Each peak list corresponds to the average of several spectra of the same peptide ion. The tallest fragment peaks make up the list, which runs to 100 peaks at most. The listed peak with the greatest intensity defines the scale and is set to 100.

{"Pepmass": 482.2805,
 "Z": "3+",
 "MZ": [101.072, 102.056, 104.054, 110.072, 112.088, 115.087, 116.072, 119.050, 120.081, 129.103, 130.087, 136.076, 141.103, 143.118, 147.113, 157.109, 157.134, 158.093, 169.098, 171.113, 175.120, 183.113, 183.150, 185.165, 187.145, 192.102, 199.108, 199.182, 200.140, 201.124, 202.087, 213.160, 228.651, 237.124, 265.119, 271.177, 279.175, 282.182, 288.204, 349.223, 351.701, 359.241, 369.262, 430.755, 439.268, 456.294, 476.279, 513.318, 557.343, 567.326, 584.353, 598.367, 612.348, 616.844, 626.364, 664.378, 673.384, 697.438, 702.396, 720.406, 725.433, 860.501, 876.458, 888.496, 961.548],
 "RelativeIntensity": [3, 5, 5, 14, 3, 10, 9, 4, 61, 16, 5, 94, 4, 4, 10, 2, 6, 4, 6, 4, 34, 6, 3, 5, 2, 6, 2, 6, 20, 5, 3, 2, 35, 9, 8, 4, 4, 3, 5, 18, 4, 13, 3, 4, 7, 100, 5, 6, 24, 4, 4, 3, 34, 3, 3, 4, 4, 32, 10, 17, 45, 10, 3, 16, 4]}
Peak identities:
102.056,immonium E
112.088,immonium R-NH3
136.076,immonium Y
141.103,PA-CO internal
143.118,GI-CO internal
157.109,y1-H2O
158.093,y1-NH3
169.098,PA internal
171.113,GI internal
175.120,y1
185.165,a2
199.108,TP internal
213.160,b2
228.651,y4²⁺
237.124,YT-CO internal
265.119,YT internal
271.177,y2-NH3
279.175,y5²⁺
282.182,PAL internal
288.204,y2
351.701,y6-H2O²⁺
359.241,y3
369.262,b3
439.268,y4-NH3
456.294,y4
476.279,p-H2O³⁺
557.343,y5
584.353,a6
612.348,b6
616.844,y11²⁺
664.378,y12-H2O²⁺
673.384,y12²⁺
697.438,a7
702.396,y6-H2O
720.406,y6
725.433,b7
860.501,a8
888.496,b8
Top hit: VLREGGIYTPALR
Confidence in the match: high, 99%
Modifications: none; Elemental formula: C65H109N19O18; Source protein: NADH-quinone oxidoreductase subunit G (nuoG, P33602); Protein positions: 355-367; Organism: Escherichia coli

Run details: The sample analysed here came from Escherichia coli. Precursor fragmentation: HCD.